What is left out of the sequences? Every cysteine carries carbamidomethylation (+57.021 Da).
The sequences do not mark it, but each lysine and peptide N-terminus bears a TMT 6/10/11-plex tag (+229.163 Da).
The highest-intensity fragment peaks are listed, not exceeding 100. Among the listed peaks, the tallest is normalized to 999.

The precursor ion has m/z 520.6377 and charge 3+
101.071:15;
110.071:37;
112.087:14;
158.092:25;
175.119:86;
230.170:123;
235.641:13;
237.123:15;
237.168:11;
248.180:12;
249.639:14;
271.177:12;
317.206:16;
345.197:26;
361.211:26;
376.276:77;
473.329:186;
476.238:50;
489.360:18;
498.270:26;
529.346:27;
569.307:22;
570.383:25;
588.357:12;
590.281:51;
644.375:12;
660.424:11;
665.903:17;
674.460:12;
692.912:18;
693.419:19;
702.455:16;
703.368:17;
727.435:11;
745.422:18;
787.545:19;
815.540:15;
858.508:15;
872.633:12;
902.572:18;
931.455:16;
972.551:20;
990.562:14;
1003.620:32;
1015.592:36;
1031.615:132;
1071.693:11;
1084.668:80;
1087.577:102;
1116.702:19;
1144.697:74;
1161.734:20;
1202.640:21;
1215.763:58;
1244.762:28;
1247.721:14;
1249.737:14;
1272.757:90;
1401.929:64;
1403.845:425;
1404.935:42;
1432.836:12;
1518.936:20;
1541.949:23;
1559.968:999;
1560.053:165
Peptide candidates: {"MDNLLRDPK": 0.99}
Mods: only the fixed ones; Precursor mass error: +0.4 ppm; Matched intensity: 21%; Protein: Rho-associated protein kinase 1 (ROCK1, Q13464); Residues: 14-22; Species: Homo sapiens; Measured neutral mass: 1558.891 Da
Peak identities: immonium R-NH3 at 112.087 | cleaved tag at 230.170 | y2^2 at 237.168 | b1 at 361.211 | y1 at 376.276 | y2 at 473.329 | b2 at 476.238 | y3 at 588.357 | b3 at 590.281 | b4 at 703.368 | y4-NH3 at 727.435 | b6 at 972.551 | y7 at 1084.668 | b7 at 1087.577

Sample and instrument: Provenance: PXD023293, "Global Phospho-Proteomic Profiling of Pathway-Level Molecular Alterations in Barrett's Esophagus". This sample is of Homo sapiens origin. Recorded for this sample: material: esophageal biopsy; multiplexed: Barrett's esophagus, paired adjacent normal and non-Barrett's control biopsies. Digestion enzyme: trypsin. The instrument in this experiment was Q Exactive HF-X. Note that fragments of known charge are reported as if singly charged.